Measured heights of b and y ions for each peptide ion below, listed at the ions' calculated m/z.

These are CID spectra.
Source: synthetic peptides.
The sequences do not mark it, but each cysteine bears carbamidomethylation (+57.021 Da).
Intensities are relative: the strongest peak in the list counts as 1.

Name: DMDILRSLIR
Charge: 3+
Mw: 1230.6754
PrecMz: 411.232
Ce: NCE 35
mass: [144.605, 175.119, 201.147, 244.663, 247.075, 288.203, 322.714, 362.102, 372.689, 379.256, 416.205, 435.798, 472.747, 475.186, 488.319, 493.311, 529.289, 558.832, 588.270, 644.420, 744.371, 757.504, 831.403, 944.487]
I: [0.001, 0.010, 0.006, 0.005, 0.116, 0.050, 0.050, 0.044, 0.077, 0.132, 0.002, 0.105, 0.015, 0.014, 0.044, 1.000, 0.005, 0.051, 0.024, 0.001, 0.002, 0.001, 0.002, 0.001]
assignment: ["y2(2+)", "y1", "y3(2+)", "y4(2+)", "b2", "y2", "y5(2+)", "b3", "b6(2+)", "y6(2+)", "b7(2+)", "y7(2+)", "b8(2+)", "b4", "y4", "y8(2+)", "b9(2+)", "y9(2+)", "b5", "y5", "b6", "y6", "b7", "b8"]

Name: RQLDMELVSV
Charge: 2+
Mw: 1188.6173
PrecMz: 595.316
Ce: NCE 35
mass: [205.118, 285.167, 304.187, 322.663, 387.184, 398.251, 417.271, 443.726, 493.260, 513.278, 536.776, 546.313, 644.318, 677.354, 773.361, 792.381, 886.445, 905.465, 985.514, 1072.546]
I: [0.288, 0.002, 0.056, 0.001, 0.004, 0.013, 0.025, 0.178, 0.827, 0.018, 1.000, 0.023, 0.025, 0.008, 0.076, 0.004, 0.313, 0.002, 0.841, 0.020]
assignment: ["y2", "b2", "y3", "b5(2+)", "b6(2+)", "b3", "y4", "b7(2+)", "b8(2+)", "b4", "b9(2+)", "y5", "b5", "y6", "b6", "y7", "b7", "y8", "b8", "b9"]

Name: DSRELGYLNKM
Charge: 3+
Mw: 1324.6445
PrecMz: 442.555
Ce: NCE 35
mass: [150.058, 180.087, 196.602, 203.066, 244.609, 253.144, 278.153, 301.151, 329.661, 334.675, 359.167, 363.186, 392.196, 411.193, 419.728, 467.735, 484.250, 488.210, 505.280, 524.757, 562.300, 588.804, 601.294, 605.816, 658.315, 668.344, 725.365, 821.379, 838.449, 934.463, 967.492, 1048.506]
I: [0.060, 0.001, 0.002, 0.021, 0.032, 0.238, 0.073, 0.167, 0.146, 0.450, 0.043, 0.231, 0.616, 0.585, 0.039, 0.398, 0.009, 0.090, 1.000, 0.024, 0.085, 0.277, 0.241, 0.013, 0.302, 0.187, 0.219, 0.230, 0.002, 0.021, 0.001, 0.022]
assignment: ["y1", "b3(2+)", "y3(2+)", "b2", "b4(2+)", "y4(2+)", "y2", "b5(2+)", "b6(2+)", "y5(2+)", "b3", "y6(2+)", "y3", "b7(2+)", "y7(2+)", "b8(2+)", "y8(2+)", "b4", "y4", "b9(2+)", "y9(2+)", "b10(2+)", "b5", "y10(2+)", "b6", "y5", "y6", "b7", "y7", "b8", "y8", "b9"]

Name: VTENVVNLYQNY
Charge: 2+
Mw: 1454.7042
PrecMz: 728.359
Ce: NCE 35
mass: [296.124, 330.166, 424.183, 444.209, 543.277, 587.246, 642.346, 700.330, 756.389, 814.373, 869.473, 913.441, 1012.510, 1032.536, 1126.553, 1160.595, 1255.595, 1274.638, 1356.643]
I: [0.121, 0.010, 0.188, 0.074, 0.471, 0.706, 0.693, 0.296, 0.175, 1.000, 0.448, 0.607, 0.032, 0.213, 0.032, 0.178, 0.007, 0.047, 0.001]
assignment: ["y2", "b3", "y3", "b4", "b5", "y4", "b6", "y5", "b7", "y6", "b8", "y7", "y8", "b9", "y9", "b10", "y10", "b11", "y11"]

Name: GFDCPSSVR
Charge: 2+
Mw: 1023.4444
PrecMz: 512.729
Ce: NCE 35
mass: [175.119, 205.097, 224.629, 273.156, 274.187, 320.124, 353.171, 361.219, 410.685, 448.251, 480.155, 545.304, 577.208, 664.240, 705.335, 751.272, 820.362, 850.340]
I: [0.096, 0.115, 0.011, 0.021, 0.054, 0.146, 0.173, 0.132, 0.453, 0.096, 0.615, 1.000, 0.050, 0.073, 0.318, 0.038, 0.505, 0.087]
assignment: ["y1", "b2", "y4(2+)", "y5(2+)", "y2", "b3", "y6(2+)", "y3", "y7(2+)", "y4", "b4", "y5", "b5", "b6", "y6", "b7", "y7", "b8"]

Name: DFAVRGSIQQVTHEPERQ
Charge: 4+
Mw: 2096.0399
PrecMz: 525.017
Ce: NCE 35
mass: [147.076, 152.092, 263.103, 265.140, 295.158, 299.479, 303.178, 323.669, 332.502, 334.140, 367.185, 375.188, 398.191, 417.874, 423.727, 432.220, 433.208, 448.715, 455.569, 480.585, 487.756, 498.249, 529.273, 551.786, 555.620, 555.950, 562.278, 589.309, 601.320, 626.307, 646.331, 650.998, 651.844, 658.315, 661.345, 682.849, 720.373, 726.365, 733.363, 754.876, 795.374, 833.421, 846.447, 882.461, 896.422, 974.505, 991.514, 995.490, 1102.564, 1302.680]
I: [0.002, 0.001, 0.269, 0.010, 0.007, 0.006, 0.010, 0.004, 0.003, 0.092, 0.018, 0.033, 0.025, 0.103, 0.030, 0.015, 0.034, 0.181, 0.029, 0.041, 0.095, 0.104, 0.022, 0.044, 0.231, 0.231, 0.145, 1.000, 0.055, 0.147, 0.042, 0.107, 0.121, 0.040, 0.062, 0.041, 0.012, 0.008, 0.029, 0.012, 0.006, 0.002, 0.038, 0.001, 0.002, 0.005, 0.001, 0.001, 0.002, 0.001]
assignment: ["y1", "y2(2+)", "b2", "y4(2+)", "b5(2+)", "y7(3+)", "y2", "b6(2+)", "y8(3+)", "b3", "b7(2+)", "y9(3+)", "y6(2+)", "y10(3+)", "b8(2+)", "y3", "b4", "y7(2+)", "y11(3+)", "b13(3+)", "b9(2+)", "y8(2+)", "y4", "b10(2+)", "y14(3+)", "b15(3+)", "y9(2+)", "b5", "b11(2+)", "y10(2+)", "b6", "b17(3+)", "b12(2+)", "y5", "y17(3+)", "y11(2+)", "b13(2+)", "y12(2+)", "b7", "y13(2+)", "y6", "b15(2+)", "b8", "y15(2+)", "y7", "b9", "y17(2+)", "y8", "b10", "b12"]

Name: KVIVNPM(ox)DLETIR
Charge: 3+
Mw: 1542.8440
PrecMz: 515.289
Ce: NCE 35
mass: [171.131, 175.119, 195.129, 228.171, 259.650, 277.687, 288.203, 316.192, 326.213, 341.255, 373.706, 389.251, 399.731, 440.323, 447.223, 457.244, 495.750, 518.293, 552.771, 554.366, 578.308, 602.306, 628.831, 631.377, 651.419, 658.848, 685.373, 708.382, 746.404, 798.454, 893.440, 913.481, 990.492, 1026.565, 1104.535, 1155.608, 1203.604, 1256.656]
I: [0.006, 0.082, 0.008, 0.021, 0.008, 0.010, 0.115, 0.031, 0.055, 0.047, 0.023, 0.173, 0.117, 0.182, 0.052, 0.271, 1.000, 0.017, 0.221, 0.235, 0.192, 0.118, 0.135, 0.097, 0.144, 0.062, 0.051, 0.110, 0.158, 0.030, 0.005, 0.105, 0.008, 0.007, 0.001, 0.001, 0.001, 0.001]
assignment: ["b3(2+)", "y1", "y3(2+)", "b2", "y4(2+)", "b5(2+)", "y2", "y5(2+)", "b6(2+)", "b3", "y6(2+)", "y3", "b7(2+)", "b4", "y7(2+)", "b8(2+)", "y8(2+)", "y4", "y9(2+)", "b5", "b10(2+)", "y10(2+)", "b11(2+)", "y5", "b6", "y11(2+)", "b12(2+)", "y12(2+)", "y6", "b7", "y7", "b8", "y8", "b9", "y9", "b10", "y10", "b11"]

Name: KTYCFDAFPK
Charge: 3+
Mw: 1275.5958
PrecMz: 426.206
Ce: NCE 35
mass: [147.113, 196.121, 197.110, 230.150, 231.639, 244.166, 277.126, 289.153, 350.660, 362.687, 391.234, 393.213, 408.173, 442.702, 443.692, 462.271, 517.226, 524.234, 553.244, 565.752, 574.758, 577.298, 700.312, 724.366, 815.339, 886.376, 1033.445]
I: [0.041, 0.004, 0.014, 0.036, 0.029, 0.192, 0.144, 0.070, 0.142, 0.117, 0.189, 0.084, 1.000, 0.053, 0.103, 0.346, 0.067, 0.067, 0.367, 0.058, 0.110, 0.351, 0.037, 0.095, 0.028, 0.015, 0.001]
assignment: ["y1", "y3(2+)", "b3(2+)", "b2", "y4(2+)", "y2", "b4(2+)", "y5(2+)", "b5(2+)", "y6(2+)", "y3", "b3", "b6(2+)", "y7(2+)", "b7(2+)", "y4", "b8(2+)", "y8(2+)", "b4", "b9(2+)", "y9(2+)", "y5", "b5", "y6", "b6", "b7", "b8"]

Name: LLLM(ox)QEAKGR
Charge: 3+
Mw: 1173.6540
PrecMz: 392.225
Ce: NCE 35
mass: [116.574, 175.119, 180.621, 216.140, 227.175, 232.140, 280.661, 340.259, 344.690, 360.235, 418.208, 431.272, 472.268, 474.750, 487.295, 531.292, 560.315, 615.353, 688.374, 744.396, 815.433, 835.409]
I: [0.001, 0.007, 0.018, 0.121, 1.000, 0.048, 0.014, 0.054, 0.075, 0.026, 0.642, 0.033, 0.002, 0.050, 0.024, 0.810, 0.013, 0.006, 0.045, 0.035, 0.002, 0.002]
assignment: ["y2(2+)", "y1", "y3(2+)", "y4(2+)", "b2", "y2", "y5(2+)", "b3", "y6(2+)", "y3", "y7(2+)", "y4", "b8(2+)", "y8(2+)", "b4", "y9(2+)", "y5", "b5", "y6", "b6", "b7", "y7"]

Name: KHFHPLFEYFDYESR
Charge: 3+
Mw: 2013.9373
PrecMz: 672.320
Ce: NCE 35
mass: [196.100, 207.118, 262.151, 266.161, 324.174, 335.146, 380.716, 391.194, 408.680, 413.230, 454.250, 490.211, 518.772, 550.288, 554.257, 600.303, 628.267, 669.284, 673.838, 731.351, 733.335, 760.425, 801.865, 812.883, 816.352, 875.399, 877.404, 907.494, 920.920, 943.928, 979.416, 1036.536, 1108.458, 1199.600, 1255.527, 1346.668, 1368.611, 1465.663, 1602.722, 1624.758, 1749.791]
I: [0.001, 0.002, 0.113, 0.031, 0.019, 0.007, 0.127, 0.053, 0.037, 0.041, 0.150, 0.047, 0.296, 0.265, 0.352, 0.518, 0.088, 0.001, 0.002, 0.263, 0.474, 0.086, 0.092, 0.053, 0.462, 0.120, 0.208, 0.060, 0.047, 1.000, 0.239, 0.074, 0.112, 0.019, 0.139, 0.003, 0.008, 0.029, 0.007, 0.001, 0.001]
assignment: ["y3(2+)", "b3(2+)", "y2", "b2", "b5(2+)", "y5(2+)", "b6(2+)", "y3", "y6(2+)", "b3", "b7(2+)", "y7(2+)", "b8(2+)", "b4", "y4", "b9(2+)", "y9(2+)", "y5", "b10(2+)", "b11(2+)", "y11(2+)", "b6", "y12(2+)", "b12(2+)", "y6", "y13(2+)", "b13(2+)", "b7", "b14(2+)", "y14(2+)", "y7", "b8", "y8", "b9", "y9", "b10", "y10", "y11", "y12", "b12", "y13"]

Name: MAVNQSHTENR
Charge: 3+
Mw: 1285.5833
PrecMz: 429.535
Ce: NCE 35
mass: [175.119, 203.085, 209.606, 260.130, 289.162, 302.153, 328.659, 372.175, 384.677, 416.196, 418.204, 493.226, 499.722, 519.252, 542.760, 556.743, 578.279, 631.287, 656.311, 743.343, 768.346, 871.402, 985.445]
I: [0.136, 0.158, 0.001, 0.003, 0.007, 0.048, 0.016, 0.238, 0.019, 0.007, 0.095, 0.323, 0.011, 0.023, 1.000, 0.003, 0.771, 0.007, 0.012, 0.010, 0.001, 0.001, 0.001]
assignment: ["y1", "b2", "y3(2+)", "y4(2+)", "y2", "b3", "y5(2+)", "y6(2+)", "b7(2+)", "b4", "y3", "y8(2+)", "b9(2+)", "y4", "y9(2+)", "b10(2+)", "y10(2+)", "b6", "y5", "y6", "b7", "y7", "y8"]

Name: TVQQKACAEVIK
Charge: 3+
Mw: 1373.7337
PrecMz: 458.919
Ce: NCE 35
mass: [147.113, 201.123, 244.658, 260.197, 280.176, 293.171, 329.182, 359.265, 360.191, 395.710, 408.705, 444.224, 457.241, 459.758, 488.308, 508.745, 523.787, 558.279, 559.345, 585.336, 587.816, 614.821, 637.350, 656.373, 719.376, 790.413, 816.403, 887.440, 918.508, 1016.483, 1115.551]
I: [0.006, 0.215, 0.001, 0.003, 0.001, 0.004, 0.031, 0.009, 0.011, 0.008, 0.008, 0.006, 0.001, 0.001, 0.009, 0.003, 0.130, 0.009, 0.021, 0.005, 1.000, 0.007, 0.041, 0.002, 0.015, 0.010, 0.001, 0.001, 0.004, 0.001, 0.001]
assignment: ["y1", "b2", "y4(2+)", "y2", "y5(2+)", "b5(2+)", "b3", "y3", "y6(2+)", "y7(2+)", "b7(2+)", "b8(2+)", "b4", "y8(2+)", "y4", "b9(2+)", "y9(2+)", "b10(2+)", "y5", "b5", "y10(2+)", "b11(2+)", "y11(2+)", "b6", "y6", "y7", "b7", "b8", "y8", "b9", "b10"]